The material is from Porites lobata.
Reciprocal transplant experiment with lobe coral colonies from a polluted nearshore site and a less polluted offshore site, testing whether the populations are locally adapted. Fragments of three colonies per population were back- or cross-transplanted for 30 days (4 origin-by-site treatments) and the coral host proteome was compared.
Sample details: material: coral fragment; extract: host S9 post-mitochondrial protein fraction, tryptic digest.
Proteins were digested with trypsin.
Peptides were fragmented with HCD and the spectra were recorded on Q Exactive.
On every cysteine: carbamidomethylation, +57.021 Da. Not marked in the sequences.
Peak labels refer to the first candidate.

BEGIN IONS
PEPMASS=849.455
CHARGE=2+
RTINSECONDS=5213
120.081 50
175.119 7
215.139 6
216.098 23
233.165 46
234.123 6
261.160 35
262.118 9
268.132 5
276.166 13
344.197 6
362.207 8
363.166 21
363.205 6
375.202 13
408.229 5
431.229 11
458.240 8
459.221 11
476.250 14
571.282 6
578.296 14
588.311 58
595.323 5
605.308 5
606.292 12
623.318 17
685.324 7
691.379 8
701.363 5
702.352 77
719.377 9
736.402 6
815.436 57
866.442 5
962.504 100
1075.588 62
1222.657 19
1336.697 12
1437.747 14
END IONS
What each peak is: y1+ at 175.119, y2+ at 276.166, y5+ at 588.311, y6+ at 702.352, y7+ at 815.436, y8+ at 962.504, y9+ at 1075.588, y10+ at 1222.657, y11+ at 1336.697, y12+ at 1437.747, y12++ at 719.377, b2+ at 261.160, b3+ at 362.207, b4+ at 476.250, b5+ at 623.318, b6+ at 736.402, y5-NH3+ at 571.282, y6-NH3+ at 685.324, b3-H2O+ at 344.197, b4-H2O+ at 458.240, b4-NH3+ at 459.221, b5-H2O+ at 605.308, b5-NH3+ at 606.292, b7-NH3+ at 866.442, a2+ at 233.165, a5+ at 595.323, int. LT at 215.139, int. TN at 216.098, int. NF-CO at 234.123, int. NF at 262.118, int. TNF at 363.166, int. NFL at 375.202, int. FLF at 408.229, imm F at 120.081
Best candidate: FLTNFLFINPTNTR, 99%
Mods: none | Formula: C80H120N20O21 | Monoisotopic mass: 1696.8937 Da | Bond coverage: 10 of 13 | Observed mass: 1696.895 Da | Residues whose order the peaks leave open: F1-L2, P10-N12